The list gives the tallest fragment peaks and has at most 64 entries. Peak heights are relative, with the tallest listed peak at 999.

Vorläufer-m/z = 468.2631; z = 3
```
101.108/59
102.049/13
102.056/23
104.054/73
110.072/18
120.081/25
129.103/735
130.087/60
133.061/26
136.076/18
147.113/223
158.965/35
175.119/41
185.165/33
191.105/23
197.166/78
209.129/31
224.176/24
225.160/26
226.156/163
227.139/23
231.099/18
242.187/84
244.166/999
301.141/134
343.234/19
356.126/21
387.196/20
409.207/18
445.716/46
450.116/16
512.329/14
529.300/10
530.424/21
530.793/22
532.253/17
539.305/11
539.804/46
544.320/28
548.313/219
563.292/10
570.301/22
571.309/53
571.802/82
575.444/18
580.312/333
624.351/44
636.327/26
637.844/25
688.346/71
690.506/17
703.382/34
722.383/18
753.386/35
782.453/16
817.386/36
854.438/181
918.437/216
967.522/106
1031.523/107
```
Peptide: KLTEGVLM(+15.99)RDPK
Conf.: very high
Other contenders: none found
Calculated monoisotopic mass: 1401.7650 Da | Cleavages seen: 6 of 11 | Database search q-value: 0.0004 | Protein's organism: Homo sapiens | Precursor neutral mass: 1401.767 Da
Fragment assignments: 101.108 a1; 102.056 imm E; 104.054 imm M; 129.103 y1-H2O; 130.087 y1-NH3; 147.113 y1; 224.176 b2-H2O; 225.160 b2-NH3; 226.156 y2-H2O; 227.139 y2-NH3; 231.099 int TE; 242.187 b2; 244.166 y2; 343.234 b3; 529.300 b5; 532.253 int LM(+15.99)RD; 571.309 b10-H2O++; 571.802 b10-NH3++; 580.312 b10++; 637.844 y11++

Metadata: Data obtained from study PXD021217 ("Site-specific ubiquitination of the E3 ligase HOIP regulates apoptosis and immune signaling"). Organism: Homo sapiens. The study asks how site-specific ubiquitination of the LUBAC catalytic subunit HOIP regulates TNF-induced NF-kB signalling and apoptosis. For mass spectrometry, Myc-HOIP was expressed in HEK293T cells with or without OTULIN (wild type or catalytically inactive C129A), linear-ubiquitinated proteins were pulled down with a GST-linear TUBE, and gel regions at and above the HOIP band were digested to map HOIP ubiquitination sites. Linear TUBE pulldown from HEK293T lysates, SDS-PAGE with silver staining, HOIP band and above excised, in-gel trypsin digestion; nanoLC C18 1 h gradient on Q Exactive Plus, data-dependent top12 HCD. Sample details: strain: HEK293T; material: cells; extract: GST-linear TUBE pulldown, in-gel tryptic digest. The proteins were cleaved with trypsin. Fragmented by HCD.